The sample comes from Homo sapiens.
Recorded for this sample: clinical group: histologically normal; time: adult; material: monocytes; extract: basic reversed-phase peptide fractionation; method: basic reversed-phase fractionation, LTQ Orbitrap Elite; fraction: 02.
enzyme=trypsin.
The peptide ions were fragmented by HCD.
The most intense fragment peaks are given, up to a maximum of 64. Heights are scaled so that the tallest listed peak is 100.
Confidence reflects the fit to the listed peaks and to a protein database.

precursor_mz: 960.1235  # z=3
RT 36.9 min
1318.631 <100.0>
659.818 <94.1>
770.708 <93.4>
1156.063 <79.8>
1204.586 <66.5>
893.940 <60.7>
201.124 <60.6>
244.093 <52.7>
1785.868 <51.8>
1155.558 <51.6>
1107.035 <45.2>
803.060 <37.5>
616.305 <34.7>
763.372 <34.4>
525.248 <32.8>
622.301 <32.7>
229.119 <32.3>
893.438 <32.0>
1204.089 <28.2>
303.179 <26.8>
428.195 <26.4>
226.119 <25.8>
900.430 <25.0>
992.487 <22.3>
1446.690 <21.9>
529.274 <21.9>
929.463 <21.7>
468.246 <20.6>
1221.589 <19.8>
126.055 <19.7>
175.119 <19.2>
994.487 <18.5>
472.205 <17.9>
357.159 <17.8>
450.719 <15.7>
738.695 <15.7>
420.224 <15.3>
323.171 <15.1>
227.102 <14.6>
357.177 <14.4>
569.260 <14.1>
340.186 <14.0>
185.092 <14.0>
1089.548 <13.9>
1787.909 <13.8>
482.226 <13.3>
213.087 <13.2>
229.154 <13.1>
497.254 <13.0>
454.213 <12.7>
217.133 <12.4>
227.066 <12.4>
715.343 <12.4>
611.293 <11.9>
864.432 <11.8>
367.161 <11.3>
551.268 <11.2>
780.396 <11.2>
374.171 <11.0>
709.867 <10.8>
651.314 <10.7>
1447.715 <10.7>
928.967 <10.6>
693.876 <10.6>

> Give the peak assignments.
175.119  y1
303.179  y2
529.274  y4
616.305  y5
900.430  y7
450.719  y7++
1221.589  y10
611.293  y10++
1318.631  y11
659.818  y11++
1446.690  y12
780.396  y13++
1785.868  y15
893.438  y15++
928.967  y16++
994.487  y17++
1107.035  y19++
1155.558  y20++
1204.089  y21++
229.119  b2
357.177  b3
472.205  b4
569.260  b5
763.372  b7
651.314  y11-NH3++
715.343  y12-NH3++
201.124  a2
185.092  int PS
213.087  int DP
226.119  int PQ
227.102  int PE
244.093  int QD
323.171  int PPQ
340.186  int PEI
357.159  int PQM
420.224  int PPPQ
428.195  int PQMA
454.213  int PPQM
468.246  int PEIQ
525.248  int PPQMA
551.268  int PPPQM
622.301  int PPPQMA
893.940  y15++ iso1
929.463  y16++ iso1
1156.063  y20++ iso1
1204.586  y21++ iso1

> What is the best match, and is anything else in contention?
DLQDPPPQMAPEIQPPSHHFSPEQR [99%]

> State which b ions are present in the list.
b2, b3, b4, b5 and b7.